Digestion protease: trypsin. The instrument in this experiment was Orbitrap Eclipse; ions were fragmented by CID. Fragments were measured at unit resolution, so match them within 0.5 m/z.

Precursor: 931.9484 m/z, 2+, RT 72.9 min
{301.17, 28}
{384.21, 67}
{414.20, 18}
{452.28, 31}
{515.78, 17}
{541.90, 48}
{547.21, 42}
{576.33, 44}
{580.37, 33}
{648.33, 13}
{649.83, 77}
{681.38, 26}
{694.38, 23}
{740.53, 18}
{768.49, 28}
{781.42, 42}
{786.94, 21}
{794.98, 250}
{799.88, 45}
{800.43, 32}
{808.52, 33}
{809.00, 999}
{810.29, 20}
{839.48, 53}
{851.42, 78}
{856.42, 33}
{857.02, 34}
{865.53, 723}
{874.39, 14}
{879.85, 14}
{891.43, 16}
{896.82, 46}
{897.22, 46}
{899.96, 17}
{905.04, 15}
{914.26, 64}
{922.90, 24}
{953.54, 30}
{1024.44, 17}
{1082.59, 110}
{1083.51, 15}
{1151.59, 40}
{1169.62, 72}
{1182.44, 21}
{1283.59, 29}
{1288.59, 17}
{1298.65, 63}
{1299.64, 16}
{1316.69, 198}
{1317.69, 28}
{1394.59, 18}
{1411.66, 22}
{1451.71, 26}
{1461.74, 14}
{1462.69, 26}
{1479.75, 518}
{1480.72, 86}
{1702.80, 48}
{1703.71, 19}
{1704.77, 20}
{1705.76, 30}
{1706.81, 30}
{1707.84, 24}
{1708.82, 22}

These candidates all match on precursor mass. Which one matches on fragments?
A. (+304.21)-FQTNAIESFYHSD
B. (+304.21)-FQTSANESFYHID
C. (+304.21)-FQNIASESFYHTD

B fits best.

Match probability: 0.99
Matched peaks: y3 384.21, b1 452.28, y4 547.21, b2 580.37, b3 681.38, y5 694.38, b4 768.49, y6 781.42, b11++ 809.00, b5 839.48, b12++ 865.53, p-H2O++ 922.90, b6 953.54, b7 1082.59, b7 M+1 1083.51, b8-H2O 1151.59, b8 1169.62, y10 1182.44, y11 1283.59, b9-H2O 1298.65, b9 1316.69, b9 M+1 1317.69, y12-NH3 1394.59, y12 1411.66, a10 1451.71, b10-H2O 1461.74, b10-NH3 1462.69, b10 1479.75, b10 M+1 1480.72